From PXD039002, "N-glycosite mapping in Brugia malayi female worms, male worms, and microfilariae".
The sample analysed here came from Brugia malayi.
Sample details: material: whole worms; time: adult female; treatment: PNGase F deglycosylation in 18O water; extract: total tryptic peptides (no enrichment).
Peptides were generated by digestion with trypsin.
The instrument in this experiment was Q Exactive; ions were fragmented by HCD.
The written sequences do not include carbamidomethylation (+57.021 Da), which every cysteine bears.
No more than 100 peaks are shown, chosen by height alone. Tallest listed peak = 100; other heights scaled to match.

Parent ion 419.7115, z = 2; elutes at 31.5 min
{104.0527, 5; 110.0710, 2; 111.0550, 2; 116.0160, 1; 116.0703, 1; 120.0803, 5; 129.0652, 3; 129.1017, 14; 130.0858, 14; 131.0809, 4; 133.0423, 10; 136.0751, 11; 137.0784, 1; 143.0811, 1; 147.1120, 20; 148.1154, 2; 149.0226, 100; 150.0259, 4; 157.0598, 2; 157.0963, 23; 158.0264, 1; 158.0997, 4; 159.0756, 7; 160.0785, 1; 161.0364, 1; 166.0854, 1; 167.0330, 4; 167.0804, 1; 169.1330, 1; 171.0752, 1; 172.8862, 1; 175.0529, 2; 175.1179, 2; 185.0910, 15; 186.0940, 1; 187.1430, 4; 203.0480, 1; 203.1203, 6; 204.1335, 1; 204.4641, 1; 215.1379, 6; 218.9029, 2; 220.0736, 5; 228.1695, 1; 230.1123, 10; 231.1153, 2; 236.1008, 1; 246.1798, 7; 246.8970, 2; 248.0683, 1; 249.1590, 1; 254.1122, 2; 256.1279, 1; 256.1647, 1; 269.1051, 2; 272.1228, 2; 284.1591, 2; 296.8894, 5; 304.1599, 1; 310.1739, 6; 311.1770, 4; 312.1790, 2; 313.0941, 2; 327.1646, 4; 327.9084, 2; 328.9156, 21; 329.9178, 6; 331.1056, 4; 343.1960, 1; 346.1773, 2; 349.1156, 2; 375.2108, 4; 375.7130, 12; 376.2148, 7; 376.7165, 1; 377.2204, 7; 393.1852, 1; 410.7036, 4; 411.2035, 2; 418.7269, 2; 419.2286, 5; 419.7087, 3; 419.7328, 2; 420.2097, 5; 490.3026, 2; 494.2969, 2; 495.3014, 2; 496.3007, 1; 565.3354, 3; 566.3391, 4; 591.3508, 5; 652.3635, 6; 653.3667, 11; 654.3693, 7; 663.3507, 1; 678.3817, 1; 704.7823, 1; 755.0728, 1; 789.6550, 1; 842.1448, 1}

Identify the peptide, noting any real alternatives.
CSTIMVK - confident

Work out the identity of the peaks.
104.0527	immonium M
129.1017	y1-H2O
130.0858	y1-NH3
133.0423	a1
147.1120	y1
148.1154	y1 isotope
220.0736	a2
228.1695	y2-H2O
246.1798	y2
248.0683	b2
331.1056	b3-H2O
346.1773	int(TIM)
349.1156	b3
377.2204	y3
410.7036	p-H2O²⁺
411.2035	p-H2O²⁺ isotope
419.7087	p²⁺
490.3026	y4
591.3508	y5
678.3817	y6
Probable co-eluting peptide: SPSAALYK (2+, m/z 418.73): b2 185.0910, b3 272.1228, y2 310.1739, y4 494.2969, y5 565.3354, y6 652.3635